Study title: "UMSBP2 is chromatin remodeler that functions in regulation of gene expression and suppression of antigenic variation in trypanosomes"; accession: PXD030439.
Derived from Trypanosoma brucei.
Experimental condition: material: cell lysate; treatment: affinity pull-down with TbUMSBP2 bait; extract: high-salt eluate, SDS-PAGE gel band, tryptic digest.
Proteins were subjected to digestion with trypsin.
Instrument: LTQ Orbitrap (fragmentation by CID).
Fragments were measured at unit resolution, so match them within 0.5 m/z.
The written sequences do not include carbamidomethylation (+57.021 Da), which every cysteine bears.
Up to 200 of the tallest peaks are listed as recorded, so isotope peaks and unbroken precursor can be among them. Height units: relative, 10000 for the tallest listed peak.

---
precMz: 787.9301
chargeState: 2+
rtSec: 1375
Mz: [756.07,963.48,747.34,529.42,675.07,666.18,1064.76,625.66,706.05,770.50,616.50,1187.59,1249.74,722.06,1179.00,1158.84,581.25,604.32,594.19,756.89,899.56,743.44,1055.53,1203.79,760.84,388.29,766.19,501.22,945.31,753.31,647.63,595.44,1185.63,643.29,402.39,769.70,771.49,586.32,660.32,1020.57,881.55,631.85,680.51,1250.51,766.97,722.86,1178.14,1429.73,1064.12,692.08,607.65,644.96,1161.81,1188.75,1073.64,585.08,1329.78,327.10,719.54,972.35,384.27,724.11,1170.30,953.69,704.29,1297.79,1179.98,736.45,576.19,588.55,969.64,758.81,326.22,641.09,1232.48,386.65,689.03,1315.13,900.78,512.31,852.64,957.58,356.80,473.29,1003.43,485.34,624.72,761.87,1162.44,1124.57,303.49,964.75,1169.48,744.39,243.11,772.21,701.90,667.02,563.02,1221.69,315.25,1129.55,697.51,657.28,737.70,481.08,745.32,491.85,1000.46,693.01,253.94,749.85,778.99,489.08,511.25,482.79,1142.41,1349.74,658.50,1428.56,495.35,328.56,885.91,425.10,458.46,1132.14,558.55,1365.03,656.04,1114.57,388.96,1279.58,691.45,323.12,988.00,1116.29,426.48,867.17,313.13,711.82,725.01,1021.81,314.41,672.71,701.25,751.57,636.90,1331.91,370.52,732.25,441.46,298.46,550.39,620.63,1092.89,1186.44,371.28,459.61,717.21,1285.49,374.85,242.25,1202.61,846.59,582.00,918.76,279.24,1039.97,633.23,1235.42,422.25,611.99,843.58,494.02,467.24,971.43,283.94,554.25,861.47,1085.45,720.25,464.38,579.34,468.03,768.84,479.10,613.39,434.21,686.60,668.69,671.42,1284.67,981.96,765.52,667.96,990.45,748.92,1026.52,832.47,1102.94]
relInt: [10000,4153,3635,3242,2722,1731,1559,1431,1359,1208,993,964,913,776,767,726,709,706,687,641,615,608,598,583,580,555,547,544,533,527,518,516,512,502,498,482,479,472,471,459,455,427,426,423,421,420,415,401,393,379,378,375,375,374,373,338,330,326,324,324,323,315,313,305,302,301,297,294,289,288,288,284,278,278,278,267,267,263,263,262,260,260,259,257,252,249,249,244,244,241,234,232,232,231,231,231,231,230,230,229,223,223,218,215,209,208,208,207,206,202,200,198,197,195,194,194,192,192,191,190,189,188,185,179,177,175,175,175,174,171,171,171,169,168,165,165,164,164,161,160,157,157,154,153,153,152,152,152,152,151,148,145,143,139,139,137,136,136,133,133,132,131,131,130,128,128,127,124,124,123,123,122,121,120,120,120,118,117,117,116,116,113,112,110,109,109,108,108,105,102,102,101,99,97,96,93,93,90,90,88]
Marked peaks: 388.29 (y3); 604.32 (y5); 719.54 (y6); 963.48 (y8); 1064.76 (y9); 1249.74 (y11); 625.66 (y11 2+); 675.07 (y12 2+); 326.22 (b3); 1187.59 (b11); 485.34 (y4-H2O); 616.50 (y11-H2O 2+); 666.18 (y12-H2O 2+); 1055.53 (b10-NH3); 1297.79 (b12-H2O); 706.05 (b13-H2O 2+); 1188.75 (b11 iso1)
Leading candidate: ILVANTPM[Oxidation]DTDKIK, probability 99%
Modifications: oxidation on M8
Molecular formula: C68H119N17O23S
Error: +4.5 ppm
Cleavages seen: 7 of 13
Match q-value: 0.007
Source protein: CCT-beta (Tb11.42.0003, Q386W9)
Stretches of unproven order: A4-N5, P7-M8, T10-D11, K12-K14